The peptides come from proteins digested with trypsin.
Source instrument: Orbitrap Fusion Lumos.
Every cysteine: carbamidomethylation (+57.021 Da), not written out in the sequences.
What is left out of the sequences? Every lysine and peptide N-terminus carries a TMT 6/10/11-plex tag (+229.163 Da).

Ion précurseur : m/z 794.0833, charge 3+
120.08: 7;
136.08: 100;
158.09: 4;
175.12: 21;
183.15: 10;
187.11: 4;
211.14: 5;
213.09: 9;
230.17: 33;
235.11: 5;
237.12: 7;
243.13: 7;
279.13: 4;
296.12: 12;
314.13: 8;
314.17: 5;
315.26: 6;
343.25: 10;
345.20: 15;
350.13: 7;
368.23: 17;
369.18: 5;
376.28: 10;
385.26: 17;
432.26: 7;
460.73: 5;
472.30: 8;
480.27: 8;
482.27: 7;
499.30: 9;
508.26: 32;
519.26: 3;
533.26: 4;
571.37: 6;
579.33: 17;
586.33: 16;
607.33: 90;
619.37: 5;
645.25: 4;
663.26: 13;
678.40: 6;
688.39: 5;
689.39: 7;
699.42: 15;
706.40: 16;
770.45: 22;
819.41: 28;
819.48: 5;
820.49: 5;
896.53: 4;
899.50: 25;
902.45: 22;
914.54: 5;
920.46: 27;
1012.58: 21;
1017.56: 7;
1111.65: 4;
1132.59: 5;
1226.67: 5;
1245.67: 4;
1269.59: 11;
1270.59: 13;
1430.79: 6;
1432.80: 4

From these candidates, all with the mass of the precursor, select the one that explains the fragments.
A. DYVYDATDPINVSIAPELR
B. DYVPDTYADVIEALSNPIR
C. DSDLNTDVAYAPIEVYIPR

DYVPDTYADVIEALSNPIR, candidate B. Matched b and y ion counts: 6 for A, 16 for B and 3 for C.

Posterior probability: 99%
Ions assigned: 136.08: imm Y; 158.09: y1-NH3; 175.12: y1; 183.15: int. PI-CO; 211.14: int. PI; 213.09: int. PD; 230.17: intact tag; 235.11: int. YA; 243.13: int. IE; 296.12: int. PDT-H2O; 314.13: int. PDT; 314.17: int. IEA; 345.20: b1; 350.13: int. YAD; 368.23: y3-NH3; 385.26: y3; 480.27: a2; 482.27: y4-NH3; 499.30: y4; 508.26: b2; 579.33: a3; 586.33: y5; 607.33: b3; 663.26: int. PDTYAD; 699.42: y6; 770.45: y7; 819.41: b5; 899.50: y8; 902.45: b6-H2O; 920.46: b6; 1012.58: y9; 1111.65: y10; 1226.67: y11; 1269.59: b9; 1270.59: b9 isotope